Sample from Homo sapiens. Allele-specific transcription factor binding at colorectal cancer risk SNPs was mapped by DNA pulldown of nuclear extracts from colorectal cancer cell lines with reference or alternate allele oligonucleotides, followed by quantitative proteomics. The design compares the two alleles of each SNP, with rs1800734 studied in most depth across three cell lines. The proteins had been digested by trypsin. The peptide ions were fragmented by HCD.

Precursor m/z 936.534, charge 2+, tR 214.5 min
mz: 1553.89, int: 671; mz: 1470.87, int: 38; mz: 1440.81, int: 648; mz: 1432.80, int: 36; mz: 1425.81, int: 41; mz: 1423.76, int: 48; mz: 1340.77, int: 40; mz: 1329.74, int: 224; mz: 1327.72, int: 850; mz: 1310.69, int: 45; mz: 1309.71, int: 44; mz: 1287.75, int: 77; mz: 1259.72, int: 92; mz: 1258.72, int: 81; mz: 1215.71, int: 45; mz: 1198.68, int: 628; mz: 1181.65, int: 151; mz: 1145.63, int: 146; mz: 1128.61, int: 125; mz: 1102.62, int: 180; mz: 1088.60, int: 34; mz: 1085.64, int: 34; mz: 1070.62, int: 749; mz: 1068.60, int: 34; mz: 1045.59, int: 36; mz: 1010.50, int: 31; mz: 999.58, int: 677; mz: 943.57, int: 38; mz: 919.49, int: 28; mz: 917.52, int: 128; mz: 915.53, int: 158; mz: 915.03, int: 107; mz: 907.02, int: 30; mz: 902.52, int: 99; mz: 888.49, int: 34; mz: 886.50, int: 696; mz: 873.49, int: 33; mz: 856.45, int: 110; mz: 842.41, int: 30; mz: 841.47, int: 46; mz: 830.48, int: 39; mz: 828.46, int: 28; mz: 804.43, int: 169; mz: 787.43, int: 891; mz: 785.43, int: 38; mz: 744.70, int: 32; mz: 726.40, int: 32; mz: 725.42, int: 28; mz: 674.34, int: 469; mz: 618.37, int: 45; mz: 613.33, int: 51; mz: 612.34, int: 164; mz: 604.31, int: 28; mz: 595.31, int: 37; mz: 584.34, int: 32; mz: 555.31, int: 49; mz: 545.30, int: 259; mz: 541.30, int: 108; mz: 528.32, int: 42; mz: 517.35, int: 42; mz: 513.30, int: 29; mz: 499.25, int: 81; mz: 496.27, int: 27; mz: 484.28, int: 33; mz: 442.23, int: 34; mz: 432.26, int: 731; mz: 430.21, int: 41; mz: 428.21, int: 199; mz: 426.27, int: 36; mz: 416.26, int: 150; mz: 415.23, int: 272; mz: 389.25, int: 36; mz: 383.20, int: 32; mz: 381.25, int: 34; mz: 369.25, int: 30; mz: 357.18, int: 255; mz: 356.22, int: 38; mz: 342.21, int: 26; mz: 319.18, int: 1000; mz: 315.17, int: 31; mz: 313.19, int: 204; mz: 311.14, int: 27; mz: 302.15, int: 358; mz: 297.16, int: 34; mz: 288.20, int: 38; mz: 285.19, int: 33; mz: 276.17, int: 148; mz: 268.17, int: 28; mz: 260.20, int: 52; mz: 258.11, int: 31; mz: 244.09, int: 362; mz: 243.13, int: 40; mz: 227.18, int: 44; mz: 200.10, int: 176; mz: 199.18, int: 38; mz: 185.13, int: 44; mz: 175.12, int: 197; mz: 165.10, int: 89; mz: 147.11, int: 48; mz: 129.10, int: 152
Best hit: [Carbamyl]-FKLLEQALVIEEQLR
Assignment confidence: 98%
PTMs: carbamylation on the N-terminus; Elemental formula: C85H142N22O25; Monoisotopic mass: 1871.0516 Da; Bond coverage: 13 of 14; Neutral mass: 1871.053 Da; Stretches of unproven order: F1-K2
Interpreted peaks: 175.12 = y1 | 185.13 = internal AL | 199.18 = internal LL-CO | 200.10 = internal QA | 227.18 = internal LL | 243.13 = internal LE | 258.11 = internal EQ | 288.20 = y2 | 302.15 = b2-NH3 | 313.19 = internal QAL | 319.18 = b2 | 356.22 = internal LLE | 415.23 = b3-NH3 | 416.26 = y3 | 432.26 = b3 | 484.28 = internal LLEQ | 528.32 = b4-NH3 | 545.30 = y4 | 674.34 = y5 | 785.43 = b6-NH3 | 787.43 = y6 | 856.45 = b7-NH3 | 873.49 = b7 | 886.50 = y7 | 999.58 = y8 | 1068.60 = b9-NH3 | 1070.62 = y9 | 1085.64 = b9 | 1181.65 = y10-NH3 | 1198.68 = y10 | 1309.71 = y11-H2O | 1310.69 = y11-NH3 | 1327.72 = y11 | 1423.76 = y12-NH3 | 1440.81 = y12 | 1553.89 = y13